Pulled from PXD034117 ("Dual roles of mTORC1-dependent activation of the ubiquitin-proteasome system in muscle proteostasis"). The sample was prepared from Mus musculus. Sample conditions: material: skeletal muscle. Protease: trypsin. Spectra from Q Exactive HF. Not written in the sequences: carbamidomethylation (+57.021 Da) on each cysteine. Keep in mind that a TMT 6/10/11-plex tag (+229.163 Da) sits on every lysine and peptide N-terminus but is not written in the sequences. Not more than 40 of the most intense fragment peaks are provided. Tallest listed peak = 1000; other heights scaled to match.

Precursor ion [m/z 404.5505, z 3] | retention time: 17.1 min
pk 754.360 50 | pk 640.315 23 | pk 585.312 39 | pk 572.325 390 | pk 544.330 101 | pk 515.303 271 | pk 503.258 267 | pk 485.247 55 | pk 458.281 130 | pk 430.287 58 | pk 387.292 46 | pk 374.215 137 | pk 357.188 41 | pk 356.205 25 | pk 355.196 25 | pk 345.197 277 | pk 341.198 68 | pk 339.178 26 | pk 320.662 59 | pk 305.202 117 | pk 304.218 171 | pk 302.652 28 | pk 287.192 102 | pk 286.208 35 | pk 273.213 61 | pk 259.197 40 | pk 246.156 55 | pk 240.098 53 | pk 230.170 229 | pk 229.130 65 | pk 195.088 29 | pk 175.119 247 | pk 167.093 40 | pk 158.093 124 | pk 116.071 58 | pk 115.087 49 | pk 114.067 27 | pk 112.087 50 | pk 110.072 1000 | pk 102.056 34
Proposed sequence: DLGGHEQAR 99%
Calculated mass: 1210.6257 Da
Error: +3.2 ppm
Bond coverage: 8 of 8
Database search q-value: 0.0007
Taxon: Mus musculus
Measured neutral mass: 1210.630 Da
Residues whose order the peaks leave open: none
Peaks accounted for: 175.119 = y1, 246.156 = y2, 374.215 = y3, 503.258 = y4, 640.315 = y5, 320.662 = y5^2+, 754.360 = y7, 345.197 = b1, 458.281 = b2, 515.303 = b3, 572.325 = b4, 355.196 = b5^2+, 158.093 = y1-NH3, 229.130 = y2-NH3, 356.205 = y3-H2O, 357.188 = y3-NH3, 485.247 = y4-H2O, 430.287 = a2, 544.330 = a4, 167.093 = GH-CO internal, 195.088 = GH internal, 102.056 = immonium E, 110.072 = immonium H, 112.087 = immonium R-NH3, 230.170 = whole tag